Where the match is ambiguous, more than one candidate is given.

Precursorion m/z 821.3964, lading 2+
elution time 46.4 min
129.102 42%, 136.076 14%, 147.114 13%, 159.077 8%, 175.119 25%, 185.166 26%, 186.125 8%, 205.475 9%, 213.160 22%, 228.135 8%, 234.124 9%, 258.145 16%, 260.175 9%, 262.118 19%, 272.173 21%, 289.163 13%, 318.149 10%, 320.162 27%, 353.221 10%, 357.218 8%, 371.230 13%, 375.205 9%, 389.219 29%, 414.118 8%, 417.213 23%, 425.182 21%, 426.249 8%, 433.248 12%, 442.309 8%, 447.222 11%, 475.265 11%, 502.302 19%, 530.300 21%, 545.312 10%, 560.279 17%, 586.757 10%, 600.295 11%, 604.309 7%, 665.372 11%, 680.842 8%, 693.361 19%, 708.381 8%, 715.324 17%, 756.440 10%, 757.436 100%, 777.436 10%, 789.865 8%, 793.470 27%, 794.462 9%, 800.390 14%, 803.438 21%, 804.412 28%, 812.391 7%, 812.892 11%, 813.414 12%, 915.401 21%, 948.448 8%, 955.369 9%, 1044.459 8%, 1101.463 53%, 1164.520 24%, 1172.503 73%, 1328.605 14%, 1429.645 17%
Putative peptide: VLTGVAGEDAEC[Propionamide]HAAK
Assignment confidence: probable
Lower-ranked matches: none found
Chemical formula: C68H112N20O25S | Calculated mass: 1640.7828 Da | Precursor mass error: -2.8 ppm | Matched intensity: 36% | Bonds covered: 10 of 15 | Source protein: Importin-7 (IPO7, O95373) | Protein positions: 725-740 | Organism: Homo sapiens
Fragment ions: 147.11 -> y1 +K | 426.25 -> y4 +HAA | 600.30 -> y5 +C[Propionamide] | 915.40 -> y8 +DAE | 1044.46 -> y9 +E | 1101.46 -> y10 +G | 1172.50 -> y11 +A | 586.76 -> y11++ | 1328.61 -> y13 +GV | 1429.65 -> y14 +T | 715.32 -> y14++ | 213.16 -> b2 +VL | 371.23 -> b4 +TG | 129.10 -> y1-H2O | 353.22 -> b4-H2O | 185.17 -> a2 | 812.39 -> prec-H2O++ | 812.89 -> prec-NH3++ | 228.14 -> int GVA | 258.15 -> int TGV

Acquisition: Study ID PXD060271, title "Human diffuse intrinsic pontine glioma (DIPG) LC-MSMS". The specimen is from Homo sapiens. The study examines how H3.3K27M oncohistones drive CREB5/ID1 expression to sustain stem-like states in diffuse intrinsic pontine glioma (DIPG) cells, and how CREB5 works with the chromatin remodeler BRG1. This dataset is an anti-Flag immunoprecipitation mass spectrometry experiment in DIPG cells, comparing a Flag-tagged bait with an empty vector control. Experimental condition: material: cells; extract: anti-Flag immunoprecipitation. The digest was prepared with trypsin. Instrument = Q Exactive HF; fragmentation = HCD.